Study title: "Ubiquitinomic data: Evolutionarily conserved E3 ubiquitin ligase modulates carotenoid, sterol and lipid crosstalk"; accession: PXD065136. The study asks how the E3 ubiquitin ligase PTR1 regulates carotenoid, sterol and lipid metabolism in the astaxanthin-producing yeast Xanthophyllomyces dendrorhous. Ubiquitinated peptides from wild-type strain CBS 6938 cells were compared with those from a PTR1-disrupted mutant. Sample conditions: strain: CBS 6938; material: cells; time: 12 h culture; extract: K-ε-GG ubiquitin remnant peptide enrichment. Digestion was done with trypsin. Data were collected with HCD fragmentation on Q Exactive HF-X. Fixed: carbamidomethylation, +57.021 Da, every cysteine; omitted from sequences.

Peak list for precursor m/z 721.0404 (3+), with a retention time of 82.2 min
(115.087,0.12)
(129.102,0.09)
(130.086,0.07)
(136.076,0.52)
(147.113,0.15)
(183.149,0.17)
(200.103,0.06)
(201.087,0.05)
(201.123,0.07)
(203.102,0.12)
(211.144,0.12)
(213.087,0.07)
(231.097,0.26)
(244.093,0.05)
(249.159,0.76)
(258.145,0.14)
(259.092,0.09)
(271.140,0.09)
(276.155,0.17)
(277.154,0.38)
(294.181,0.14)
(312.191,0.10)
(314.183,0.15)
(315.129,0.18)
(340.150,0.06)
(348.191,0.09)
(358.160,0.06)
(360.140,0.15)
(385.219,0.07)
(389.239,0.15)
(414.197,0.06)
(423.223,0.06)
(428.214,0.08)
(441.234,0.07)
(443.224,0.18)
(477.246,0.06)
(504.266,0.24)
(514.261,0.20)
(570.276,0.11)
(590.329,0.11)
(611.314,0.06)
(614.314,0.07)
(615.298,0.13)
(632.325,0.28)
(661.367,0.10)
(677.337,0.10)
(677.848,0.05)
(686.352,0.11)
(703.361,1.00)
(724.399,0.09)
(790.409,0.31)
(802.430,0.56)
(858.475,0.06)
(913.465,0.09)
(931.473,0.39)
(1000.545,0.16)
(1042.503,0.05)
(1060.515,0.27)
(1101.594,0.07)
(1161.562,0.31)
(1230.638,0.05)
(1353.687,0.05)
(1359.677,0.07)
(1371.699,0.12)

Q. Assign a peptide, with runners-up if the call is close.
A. LYAK[+114.0429]AEPLTEEVAQDIEK (0.99)

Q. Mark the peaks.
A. 147.113 y1; 276.155 y2; 389.239 y3; 504.266 y4; 632.325 y5; 703.361 y6; 802.430 y7; 931.473 y8; 1060.515 y9; 1161.562 y10; 1371.699 y12; 686.352 y12++; 277.154 b2; 348.191 b3; 590.329 b4; 661.367 b5; 790.409 b6; 1000.545 b8; 1101.594 b9; 1230.638 b10; 1359.677 b11; 129.102 y1-H2O; 130.086 y1-NH3; 258.145 y2-H2O; 614.314 y5-H2O; 615.298 y5-NH3; 913.465 y8-H2O; 1042.503 y9-H2O; 1353.687 y12-H2O; 249.159 a2; 183.149 int PL-CO; 200.103 int AQ; 201.087 int AE; 203.102 int TE-CO; 211.144 int PL; 213.087 int TE-H2O; 231.097 int TE; 244.093 int QD; 259.092 int EE; 294.181 int PLT-H2O; 312.191 int PLT; 314.183 int AK[+114.0429]; 315.129 int AQD; 340.150 int EEV-H2O; 358.160 int EEV; 360.140 int TEE; 385.219 int AK[+114.0429]A; 414.197 int VAQD; 428.214 int EVAQ; 441.234 int EPLT; 443.224 int K[+114.0429]AE; 477.246 int YAK[+114.0429]; 514.261 int AK[+114.0429]AE; 570.276 int PLTEE; 136.076 imm(Y)

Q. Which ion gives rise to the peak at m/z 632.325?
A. Ion: y5. m/z: 632.325. Corresponds to the last 5 residues (QDIEK), charge 1+.

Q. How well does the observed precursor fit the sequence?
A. Since the calculated m/z is 721.0390, the error works out to +2.0 ppm.